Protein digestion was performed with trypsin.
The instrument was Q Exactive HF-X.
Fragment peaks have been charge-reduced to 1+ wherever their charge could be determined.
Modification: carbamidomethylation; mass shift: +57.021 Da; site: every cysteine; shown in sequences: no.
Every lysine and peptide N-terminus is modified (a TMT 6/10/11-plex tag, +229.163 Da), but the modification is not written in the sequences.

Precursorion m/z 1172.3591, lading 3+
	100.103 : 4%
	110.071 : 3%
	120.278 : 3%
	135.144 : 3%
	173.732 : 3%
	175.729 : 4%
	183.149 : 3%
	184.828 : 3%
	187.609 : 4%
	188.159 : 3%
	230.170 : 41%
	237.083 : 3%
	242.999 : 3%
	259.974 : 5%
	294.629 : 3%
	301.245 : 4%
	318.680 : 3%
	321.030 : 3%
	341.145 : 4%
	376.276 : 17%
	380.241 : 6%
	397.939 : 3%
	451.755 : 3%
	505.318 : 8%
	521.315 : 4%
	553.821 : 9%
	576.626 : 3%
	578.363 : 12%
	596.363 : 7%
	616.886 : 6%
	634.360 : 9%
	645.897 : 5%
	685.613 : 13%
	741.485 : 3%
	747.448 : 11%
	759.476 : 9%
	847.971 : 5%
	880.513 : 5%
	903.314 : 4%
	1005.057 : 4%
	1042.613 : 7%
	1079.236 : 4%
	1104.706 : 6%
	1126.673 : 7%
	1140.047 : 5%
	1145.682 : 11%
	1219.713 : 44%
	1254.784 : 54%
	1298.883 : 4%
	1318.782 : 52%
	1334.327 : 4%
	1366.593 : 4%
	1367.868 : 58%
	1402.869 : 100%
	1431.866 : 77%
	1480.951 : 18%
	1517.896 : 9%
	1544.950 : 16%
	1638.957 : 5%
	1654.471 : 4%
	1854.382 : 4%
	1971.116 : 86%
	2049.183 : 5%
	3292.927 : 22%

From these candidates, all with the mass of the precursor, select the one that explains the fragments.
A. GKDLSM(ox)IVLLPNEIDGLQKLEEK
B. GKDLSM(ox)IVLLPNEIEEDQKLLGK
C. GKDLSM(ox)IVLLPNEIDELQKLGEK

Select A (GKDLSM(ox)IVLLPNEIDGLQKLEEK). Matched b and y ions stand at 18 for A, 12 for B and 14 for C.

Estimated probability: 99%
Explained peaks: 376.276 = y1; 505.318 = y2; 634.360 = y3; 747.448 = y4; 1104.706 = y5; 616.886 = y6(2+); 1402.869 = y8; 1517.896 = y9; 880.513 = y11(2+); 1971.116 = y13; 1042.613 = y14(2+); 759.476 = b3; 380.241 = b3(2+); 553.821 = b6(2+); 1219.713 = b7; 1318.782 = b8; 1431.866 = b9; 1544.950 = b10; 1254.784 = b8-CH4SO; 1367.868 = b9-CH4SO; 1480.951 = b10-CH4SO; 341.145 = internal-PNE; 230.170 = cleaved tag